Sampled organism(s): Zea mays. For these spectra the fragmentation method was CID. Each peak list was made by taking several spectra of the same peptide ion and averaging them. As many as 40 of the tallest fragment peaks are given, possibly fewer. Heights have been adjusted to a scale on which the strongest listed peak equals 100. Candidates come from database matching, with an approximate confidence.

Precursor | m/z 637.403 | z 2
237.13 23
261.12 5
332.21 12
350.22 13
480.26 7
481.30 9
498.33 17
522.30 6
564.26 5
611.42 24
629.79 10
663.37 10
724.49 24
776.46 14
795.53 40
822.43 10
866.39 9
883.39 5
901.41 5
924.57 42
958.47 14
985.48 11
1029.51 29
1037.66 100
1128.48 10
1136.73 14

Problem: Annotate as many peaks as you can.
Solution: 237.13 is b2 | 332.21 is b3-H2O | 350.22 is b3 | 481.30 is y4-NH3 | 498.33 is y4 | 611.42 is y5 | 663.37 is b6 | 724.49 is y6 | 776.46 is b7 | 795.53 is y7 | 924.57 is y8 | 1037.66 is y9 | 1136.73 is y10

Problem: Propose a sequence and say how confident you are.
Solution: HVIEALLPLLR
Certainty: confident
Alternative assignments: -

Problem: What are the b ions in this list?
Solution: b2, b3, b6 and b7.

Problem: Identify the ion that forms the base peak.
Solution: That peak, m/z 1037.66, is y9: the last 9 residues (IEALLPLLR), charge 1+.

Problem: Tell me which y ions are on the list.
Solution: y4, y5, y6, y7, y8, y9 and y10.